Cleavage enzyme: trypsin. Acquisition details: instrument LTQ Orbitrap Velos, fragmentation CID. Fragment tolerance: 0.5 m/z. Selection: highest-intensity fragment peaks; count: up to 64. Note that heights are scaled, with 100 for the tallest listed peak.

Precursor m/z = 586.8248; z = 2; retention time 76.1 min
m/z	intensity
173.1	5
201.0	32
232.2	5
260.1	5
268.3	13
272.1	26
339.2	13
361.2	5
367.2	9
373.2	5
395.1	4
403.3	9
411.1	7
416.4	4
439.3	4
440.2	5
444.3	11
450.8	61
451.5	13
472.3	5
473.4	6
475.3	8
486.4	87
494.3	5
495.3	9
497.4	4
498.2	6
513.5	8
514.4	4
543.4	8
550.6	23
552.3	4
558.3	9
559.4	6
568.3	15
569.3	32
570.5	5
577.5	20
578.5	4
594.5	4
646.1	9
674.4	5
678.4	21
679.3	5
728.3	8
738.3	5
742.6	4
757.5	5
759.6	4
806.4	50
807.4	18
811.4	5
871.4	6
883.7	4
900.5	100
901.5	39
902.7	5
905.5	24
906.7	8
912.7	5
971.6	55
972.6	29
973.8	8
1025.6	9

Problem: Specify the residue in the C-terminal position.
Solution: It is arginine (R).

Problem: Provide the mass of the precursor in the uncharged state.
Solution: 1171.635 Da, from (m/z − 1.00728) × 2.

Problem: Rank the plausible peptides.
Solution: GPLVQQFLDR, 95%

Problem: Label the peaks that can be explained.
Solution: 268.3 -> b3, 272.1 -> y2-18, 339.2 -> a4, 367.2 -> b4, 403.3 -> y3, 444.3 -> y7-18^2, 495.3 -> b5, 558.3 -> y9^2, 678.4 -> y5, 679.3 -> y5+i, 806.4 -> y6, 807.4 -> y6+i, 905.5 -> y7

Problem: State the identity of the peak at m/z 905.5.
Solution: m/z 905.5 is identified as y7, representing the last 7 residues (VQQFLDR), charge 1+.